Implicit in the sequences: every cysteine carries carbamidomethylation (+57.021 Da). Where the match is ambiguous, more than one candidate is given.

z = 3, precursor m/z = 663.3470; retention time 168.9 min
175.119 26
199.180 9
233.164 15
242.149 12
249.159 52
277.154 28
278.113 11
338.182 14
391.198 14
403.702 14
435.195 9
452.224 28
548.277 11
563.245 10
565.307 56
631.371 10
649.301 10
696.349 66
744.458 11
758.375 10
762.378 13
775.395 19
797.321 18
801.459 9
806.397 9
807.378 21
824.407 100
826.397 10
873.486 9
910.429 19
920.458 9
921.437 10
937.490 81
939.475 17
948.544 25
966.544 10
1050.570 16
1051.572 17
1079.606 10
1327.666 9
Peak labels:
175.12: y1 +R
338.18: y2 +Y
452.22: y3 +N
565.31: y4 +L
696.35: y5 +M
824.41: y6 +Q
937.49: y7 +L
1050.57: y8 +L
277.15: b2 +YL
775.40: b7
435.20: y3-NH3
807.38: y6-NH3
758.38: b7-NH3
920.46: b8-H2O
921.44: b8-NH3
249.16: a2
242.15: int LQ
278.11: int NY
391.20: int INY
1051.57: y8 M+1
Sequence: YLVDGINYLLQMLNYR
Conf.: 0.99
Monoisotopic mass: 1987.0237 Da
Error: -2.3 ppm
Explained intensity: 71%
Cleavages seen: 10 of 15
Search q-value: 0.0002
Measured neutral mass: 1987.019 Da

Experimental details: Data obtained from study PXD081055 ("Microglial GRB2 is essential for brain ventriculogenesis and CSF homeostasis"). Organism(s): Mus musculus. Sample conditions: material: whole brain; genotype: wild type (Grb2 fl/fl control). Cleaved with trypsin. Instrument used: Q Exactive Plus. Fragmentation used: HCD.